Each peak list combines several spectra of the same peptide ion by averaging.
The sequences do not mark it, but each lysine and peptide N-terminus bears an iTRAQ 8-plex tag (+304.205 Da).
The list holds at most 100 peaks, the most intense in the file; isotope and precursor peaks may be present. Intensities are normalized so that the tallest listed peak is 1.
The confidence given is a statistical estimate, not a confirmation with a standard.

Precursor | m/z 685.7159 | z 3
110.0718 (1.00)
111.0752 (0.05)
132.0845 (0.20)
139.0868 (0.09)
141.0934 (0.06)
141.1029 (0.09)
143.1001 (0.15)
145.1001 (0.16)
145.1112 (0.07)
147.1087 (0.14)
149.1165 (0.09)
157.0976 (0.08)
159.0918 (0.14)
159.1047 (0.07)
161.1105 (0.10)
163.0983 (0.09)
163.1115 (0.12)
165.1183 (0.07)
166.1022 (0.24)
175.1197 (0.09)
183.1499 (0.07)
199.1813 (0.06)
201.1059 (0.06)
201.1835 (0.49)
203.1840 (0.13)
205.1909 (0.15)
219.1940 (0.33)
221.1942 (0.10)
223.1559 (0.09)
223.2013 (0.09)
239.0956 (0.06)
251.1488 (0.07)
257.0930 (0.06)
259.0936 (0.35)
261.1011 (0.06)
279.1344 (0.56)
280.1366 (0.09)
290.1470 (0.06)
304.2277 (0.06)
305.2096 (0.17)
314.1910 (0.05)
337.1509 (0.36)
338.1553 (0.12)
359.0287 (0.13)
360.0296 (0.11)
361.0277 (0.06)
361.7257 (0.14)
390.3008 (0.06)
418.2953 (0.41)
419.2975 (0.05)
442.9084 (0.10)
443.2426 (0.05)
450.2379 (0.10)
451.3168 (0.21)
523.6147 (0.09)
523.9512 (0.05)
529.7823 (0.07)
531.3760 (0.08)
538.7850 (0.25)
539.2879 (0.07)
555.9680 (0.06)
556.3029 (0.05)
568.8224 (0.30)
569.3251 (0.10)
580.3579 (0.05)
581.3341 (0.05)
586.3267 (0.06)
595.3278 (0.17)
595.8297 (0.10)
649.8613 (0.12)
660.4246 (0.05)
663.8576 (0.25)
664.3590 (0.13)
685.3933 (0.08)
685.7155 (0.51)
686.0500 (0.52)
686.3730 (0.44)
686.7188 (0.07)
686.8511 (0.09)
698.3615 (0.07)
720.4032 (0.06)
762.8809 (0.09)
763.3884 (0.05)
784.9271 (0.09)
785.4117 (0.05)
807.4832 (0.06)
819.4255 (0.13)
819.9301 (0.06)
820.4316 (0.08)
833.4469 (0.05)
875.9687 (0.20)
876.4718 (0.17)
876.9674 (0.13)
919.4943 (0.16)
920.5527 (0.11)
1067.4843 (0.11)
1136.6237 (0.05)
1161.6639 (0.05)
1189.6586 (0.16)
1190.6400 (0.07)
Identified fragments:
- 451.32: y1
- 361.73: y3++
- 1136.62: y6
- 568.82: y6++
- 698.36: y9++
- 762.88: y10++
- 819.43: y11++
- 418.30: b1
- 531.38: b2
- 660.42: b3
- 919.49: b6
- 390.30: a1
- 685.72: p+++
- 159.09: immonium W
- 305.21: tag ion
- 419.30: b1 M+1
- 569.33: y6++ M+1
- 686.05: p+++ M+1
- 686.37: p+++ M+2
- 686.72: p+++ M+3
- 763.39: y10++ M+1
- 819.93: y11++ M+1
- 820.43: y11++ M+2
Top hit: LIESGDWLDRDK
Assignment confidence: confident
Calculated monoisotopic mass: 2054.1258 Da

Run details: Organism(s): Escherichia coli. Fragmented using HCD.